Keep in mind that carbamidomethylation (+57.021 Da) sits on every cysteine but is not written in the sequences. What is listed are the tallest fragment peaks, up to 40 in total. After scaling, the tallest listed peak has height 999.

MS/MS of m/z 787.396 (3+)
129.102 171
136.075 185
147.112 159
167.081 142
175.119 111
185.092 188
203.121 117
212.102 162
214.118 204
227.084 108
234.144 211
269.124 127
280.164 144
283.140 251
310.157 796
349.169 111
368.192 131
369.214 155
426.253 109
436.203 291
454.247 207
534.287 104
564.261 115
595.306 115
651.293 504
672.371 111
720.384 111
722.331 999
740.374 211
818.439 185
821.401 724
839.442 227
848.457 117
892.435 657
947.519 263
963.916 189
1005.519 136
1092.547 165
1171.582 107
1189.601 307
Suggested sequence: GGATVK[Biotin]VSASSPSLAVASQSDSK 90%
Mods: biotinylation on K6
Calculated mass: 2359.1689 Da
Bond coverage: 14 of 22
Source protein: Glucocorticoid receptor (NR3C1, P04150)
Residues: 35-57
Taxon: Homo sapiens
Measured neutral mass: 2359.166 Da
Ion assignments: 147.11: y1; 234.14: y2; 349.17: y3; 436.20: y4; 564.26: y5; 651.29: y6; 722.33: y7; 821.40: y8; 892.44: y9; 1005.52: y10; 1092.55: y11; 1189.60: y12; 595.31: y12(2+); 740.37: b6; 839.44: b7; 1171.58: b11; 129.10: y1-18; 269.12: b4-18; 368.19: b5-18; 167.08: internal SP-18; 185.09: internal SP; 369.21: internal PSLA; 426.25: internal VK[Biotin]-28; 454.25: internal VK[Biotin]

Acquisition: Sample from Homo sapiens. Experimental condition: strain: Flp-In 293 T-REx; material: cells; genotype: BirA*-GR3KR SUMOylation-deficient glucocorticoid receptor (K277,293,703R), tetracycline-inducible; treatment: dexamethasone; time: 6 h; extract: Strep-Tactin biotin pull-down. Protease: trypsin. Fragmentation: HCD; instrument: LTQ Orbitrap Elite.